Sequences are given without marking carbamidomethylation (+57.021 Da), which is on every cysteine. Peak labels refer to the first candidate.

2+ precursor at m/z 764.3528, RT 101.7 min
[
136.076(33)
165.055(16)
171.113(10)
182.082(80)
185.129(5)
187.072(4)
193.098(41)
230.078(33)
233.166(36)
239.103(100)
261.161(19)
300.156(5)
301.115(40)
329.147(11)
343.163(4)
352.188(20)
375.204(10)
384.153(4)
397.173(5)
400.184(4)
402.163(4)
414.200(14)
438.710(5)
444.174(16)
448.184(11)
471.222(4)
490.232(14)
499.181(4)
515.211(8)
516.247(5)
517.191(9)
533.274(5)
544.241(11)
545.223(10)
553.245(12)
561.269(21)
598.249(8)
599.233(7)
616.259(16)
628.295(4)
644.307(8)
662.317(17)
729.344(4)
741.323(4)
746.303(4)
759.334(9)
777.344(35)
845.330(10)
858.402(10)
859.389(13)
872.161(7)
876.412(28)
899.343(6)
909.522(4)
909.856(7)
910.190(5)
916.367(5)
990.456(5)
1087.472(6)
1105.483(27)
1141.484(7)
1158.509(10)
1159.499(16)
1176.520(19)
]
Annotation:
y1 +Y: 182.082
y2 +G: 239.103
y3 +L: 352.188
b2 +FI: 261.161
b3 +N: 375.204
b4 +D: 490.232
b5 +A: 561.269
b6 +T: 662.317
b7 +D: 777.344
b8 +V: 876.412
b9 +N: 990.456
b10 +D: 1105.483
b11 +A: 1176.520
b5-NH3: 544.241
b6-H2O: 644.307
b7-H2O: 759.334
b8-H2O: 858.402
b8-NH3: 859.389
b10-H2O: 1087.472
b11-H2O: 1158.509
b11-NH3: 1159.499
a2: 233.166
a5: 533.274
int LG: 171.113
int AL: 185.129
int DA: 187.072
int ND: 230.078
int DAL: 300.156
int NDA: 301.115
int DVN: 329.147
int IND: 343.163
int VNDA: 400.184
int NDAT: 402.163
int INDA: 414.200
int DVND: 444.174
Y immonium: 136.076
Proposed peptide: FINDATDVNDALGY - 0.99
Modifications: none; Formula: C67H98N16O25; Calculated mass: 1526.6889 Da; Error: +1.4 ppm; Matched intensity: 75%; Bond coverage: 12 of 13; Source protein: Collagen alpha-1(VI) chain (COL6A1, P12109); Neutral mass: 1526.691 Da; Stretches of unproven order: F1-I2

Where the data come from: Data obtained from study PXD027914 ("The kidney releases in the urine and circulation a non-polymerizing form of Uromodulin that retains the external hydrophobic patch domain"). Sample organism: Homo sapiens. Conditions of this sample: method: Orbitrap Fusion Lumos, chymotrypsin digest, EThcD. Enzyme used for proteolysis: chymotrypsin. The experiment used HCD for fragmentation.